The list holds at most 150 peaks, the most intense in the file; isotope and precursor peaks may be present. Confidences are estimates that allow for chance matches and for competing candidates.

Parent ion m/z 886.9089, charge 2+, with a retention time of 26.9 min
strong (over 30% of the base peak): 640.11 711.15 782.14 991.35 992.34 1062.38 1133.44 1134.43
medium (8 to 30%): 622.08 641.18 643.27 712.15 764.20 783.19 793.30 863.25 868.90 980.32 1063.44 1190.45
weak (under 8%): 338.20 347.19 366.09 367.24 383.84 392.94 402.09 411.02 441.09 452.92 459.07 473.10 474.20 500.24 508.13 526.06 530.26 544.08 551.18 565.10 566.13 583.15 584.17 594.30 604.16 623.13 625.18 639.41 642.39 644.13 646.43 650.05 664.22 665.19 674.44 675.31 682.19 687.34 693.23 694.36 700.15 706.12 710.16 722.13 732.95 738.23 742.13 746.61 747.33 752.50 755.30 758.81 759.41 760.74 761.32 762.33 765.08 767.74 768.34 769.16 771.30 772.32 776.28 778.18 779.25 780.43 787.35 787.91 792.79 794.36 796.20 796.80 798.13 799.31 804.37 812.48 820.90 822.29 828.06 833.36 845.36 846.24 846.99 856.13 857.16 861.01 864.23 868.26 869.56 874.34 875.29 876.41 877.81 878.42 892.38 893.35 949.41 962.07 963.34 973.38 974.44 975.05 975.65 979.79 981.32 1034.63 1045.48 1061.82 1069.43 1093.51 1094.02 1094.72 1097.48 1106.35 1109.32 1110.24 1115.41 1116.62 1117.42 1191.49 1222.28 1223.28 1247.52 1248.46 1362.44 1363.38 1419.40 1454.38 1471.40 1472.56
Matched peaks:
  526.06 y5+
  583.15 y6+
  640.11 y7+
  711.15 y8+
  782.14 y9+
  980.32 y11+
  1109.32 y12+
  664.22 b6+
  793.30 b7+
  991.35 b9+
  1062.38 b10+
  1133.44 b11+
  1190.45 b12+
  1247.52 b13+
  1362.44 b14+
  622.08 y7-H2O+
  764.20 y9-H2O+
  863.25 y10-H2O+
  875.29 b8-NH3+
  974.44 b9-NH3+
  584.17 y6+ M+1
  623.13 y7-H2O+ M+1
  641.18 y7+ M+1
  665.19 b6+ M+1
  712.15 y8+ M+1
  765.08 y9-H2O+ M+1
  783.19 y9+ M+1
  794.36 b7+ M+1
  876.41 b8-NH3+ M+1
  981.32 y11+ M+1
  992.34 b9+ M+1
  1063.44 b10+ M+1
  1110.24 y12+ M+1
  1134.43 b11+ M+1
  1191.49 b12+ M+1
  1248.46 b13+ M+1
  1363.38 b14+ M+1
Call: LANHDLEVVAAGGDGDGY
Posterior probability: 99%
Calculated monoisotopic mass: 1771.8013 Da
Precursor mass error: +1.1 ppm
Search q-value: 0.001
Protein match: 2-ketoglutarate ferredoxin oxidoreductase (Beta) (korB, F2Z6I7)
Residues: 93-110
Taxon: Halobacterium salinarum
Observed mass: 1771.803 Da
Termini: one end was not made by the enzyme
Order not fixed by the main ion series: L1-L6, G15-Y18

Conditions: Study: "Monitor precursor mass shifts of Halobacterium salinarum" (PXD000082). The study's record names Halobacterium salinarum and Homo sapiens. Conditions of this sample: strain: NRC-1; material: gas vesicle-depleted cell lysate; medium: complex Halobacterium medium with trace metals (CM+). The sample was digested using trypsin. Spectra from LTQ Orbitrap, fragmentation method CID. Fragments were measured at unit resolution, so match them within 0.5 m/z.